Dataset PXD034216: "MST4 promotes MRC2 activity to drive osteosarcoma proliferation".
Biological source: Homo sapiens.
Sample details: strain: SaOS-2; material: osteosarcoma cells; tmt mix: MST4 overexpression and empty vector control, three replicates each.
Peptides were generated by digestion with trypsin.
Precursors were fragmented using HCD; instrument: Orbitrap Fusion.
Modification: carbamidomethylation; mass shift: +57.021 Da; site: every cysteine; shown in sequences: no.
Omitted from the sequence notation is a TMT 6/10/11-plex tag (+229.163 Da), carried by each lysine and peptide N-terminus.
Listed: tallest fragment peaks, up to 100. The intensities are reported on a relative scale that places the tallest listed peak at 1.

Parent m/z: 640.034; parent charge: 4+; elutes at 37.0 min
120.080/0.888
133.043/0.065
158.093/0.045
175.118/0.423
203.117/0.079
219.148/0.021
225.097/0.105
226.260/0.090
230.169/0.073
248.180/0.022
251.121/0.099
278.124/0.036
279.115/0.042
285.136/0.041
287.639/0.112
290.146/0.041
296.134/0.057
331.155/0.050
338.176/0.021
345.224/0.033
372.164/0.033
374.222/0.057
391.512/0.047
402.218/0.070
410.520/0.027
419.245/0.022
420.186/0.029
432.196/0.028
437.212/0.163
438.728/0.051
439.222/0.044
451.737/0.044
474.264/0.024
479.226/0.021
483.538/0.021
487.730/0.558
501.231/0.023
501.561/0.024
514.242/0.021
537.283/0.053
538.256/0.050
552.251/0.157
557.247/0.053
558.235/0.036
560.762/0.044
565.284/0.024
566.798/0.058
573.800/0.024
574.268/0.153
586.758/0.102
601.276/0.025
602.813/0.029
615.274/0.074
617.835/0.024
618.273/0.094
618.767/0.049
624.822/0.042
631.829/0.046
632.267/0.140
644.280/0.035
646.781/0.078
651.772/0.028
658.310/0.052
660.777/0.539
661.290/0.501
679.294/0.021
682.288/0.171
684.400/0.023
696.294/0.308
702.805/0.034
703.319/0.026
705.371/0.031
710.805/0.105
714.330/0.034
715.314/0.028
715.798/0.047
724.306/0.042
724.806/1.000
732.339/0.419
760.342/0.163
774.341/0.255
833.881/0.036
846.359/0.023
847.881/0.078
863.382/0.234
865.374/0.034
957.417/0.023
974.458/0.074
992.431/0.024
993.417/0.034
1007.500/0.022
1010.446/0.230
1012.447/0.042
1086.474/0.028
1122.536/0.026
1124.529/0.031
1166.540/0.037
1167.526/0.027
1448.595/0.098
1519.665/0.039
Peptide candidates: {"RECPSDECGAGVFMASHFDR": "99%"}
Modified residues: only the fixed ones | Monoisotopic mass: 2556.1147 Da | Bond coverage: 15 of 19 | From protein: Ubiquitin-ribosomal protein eS31 fusion protein (RPS27A, P62979) | Species: Homo sapiens
Peak labels: b11++ (724.806), imm F (120.080), b6++ (487.730), b9++ (660.777), y1 (175.118), y6 (732.339), b10++ (696.294), b12++ (774.341), y7 (863.382), y8 (1010.446), y3 (437.212), b7++ (552.251), y4 (574.268), b8++ (632.267), y4++ (287.639), int SH (225.097), int FM-CO (251.121), b11 (1448.595), b13++ (847.881), b6 (974.458), intact tag (230.169), imm C(cam) (133.043), int ASH (296.134), y4-NH3 (557.247), b3-NH3 (658.310), y5++ (331.155), b11-H2O++ (715.798), y1-NH3 (158.093), int FM (279.115), y2 (290.146), int HF (285.136), y10 (1166.540), int ASH-H2O (278.124), y5-NH3 (644.280), y6-H2O (714.330), y8-NH3 (993.417), int SHF (372.164), y3-NH3 (420.186), b9-H2O++ (651.772), b7-NH3 (1086.474), y6-NH3 (715.314), y7++ (432.196), b16++ (992.431), b6-NH3 (957.417), y7-NH3 (846.359), b3++ (338.176)